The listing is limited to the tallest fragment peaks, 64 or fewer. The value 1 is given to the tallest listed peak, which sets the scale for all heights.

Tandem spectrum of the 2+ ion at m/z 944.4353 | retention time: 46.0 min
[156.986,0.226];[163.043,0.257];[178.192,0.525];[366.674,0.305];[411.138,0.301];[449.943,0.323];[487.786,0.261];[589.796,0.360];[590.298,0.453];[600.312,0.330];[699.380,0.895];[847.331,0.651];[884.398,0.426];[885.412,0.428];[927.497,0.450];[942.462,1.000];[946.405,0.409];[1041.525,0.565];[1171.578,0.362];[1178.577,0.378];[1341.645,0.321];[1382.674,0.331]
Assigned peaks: 600.31 (y5), 699.38 (y6), 942.46 (y9), 1041.53 (y10), 1178.58 (y11), 589.80 (y11++), 1341.65 (y12), 847.33 (b7), 946.41 (b8), 885.41 (y16-NH3++), 590.30 (y11++ isotope)
Top hit: TC[Carbamidomethyl]DGLYHVGADVPQAER (90%)
Monoisotopic mass: 1886.8581 Da
Mass error: -1.1 ppm
Explained intensity: 61%
Bond coverage: 6 of 16
Protein's organism: Homo sapiens
Order not fixed by the main ion series: T1-L5, G9-D11, P13-R17

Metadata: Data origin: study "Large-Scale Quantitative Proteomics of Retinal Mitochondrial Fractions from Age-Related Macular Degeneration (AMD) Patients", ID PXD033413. Sample species: Homo sapiens. The sample: material: retinal pigment epithelium, organelle-enriched fraction; clinical group: early AMD (Minnesota Grading System stage 2). Cleaved with trypsin. The mass spectrometer used for acquisition was Orbitrap Fusion Lumos.